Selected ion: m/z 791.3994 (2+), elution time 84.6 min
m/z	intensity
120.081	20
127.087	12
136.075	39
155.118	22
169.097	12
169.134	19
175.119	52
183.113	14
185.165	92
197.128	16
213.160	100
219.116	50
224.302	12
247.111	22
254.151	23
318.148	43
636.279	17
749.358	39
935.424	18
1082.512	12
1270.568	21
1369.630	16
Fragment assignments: 175.119 (y1 +R), 636.279 (y6), 749.358 (y7 +I), 935.424 (y9 +AD), 1082.512 (y10 +F), 1270.568 (y12 +ST), 1369.630 (y13 +V), 213.160 (b2 +LV), 185.165 (a2), 120.081 (imm F)
ID: LVVSTFADIGSGMER - 99%
Monoisotopic mass: 1580.7868 Da
Explained intensity: 58%
Cleavages seen: 7 of 14
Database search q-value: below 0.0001
Observed mass: 1580.784 Da
Order not fixed by the main ion series: L1-V2, S4-T5, A7-D8, G10-E14

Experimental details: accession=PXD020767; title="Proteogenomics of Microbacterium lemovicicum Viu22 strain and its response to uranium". Organism of origin: Microbacterium sp. LEw-1055. Conditions of this sample: strain: Viu22. The sample was digested using trypsin. The instrument was Q Exactive HF.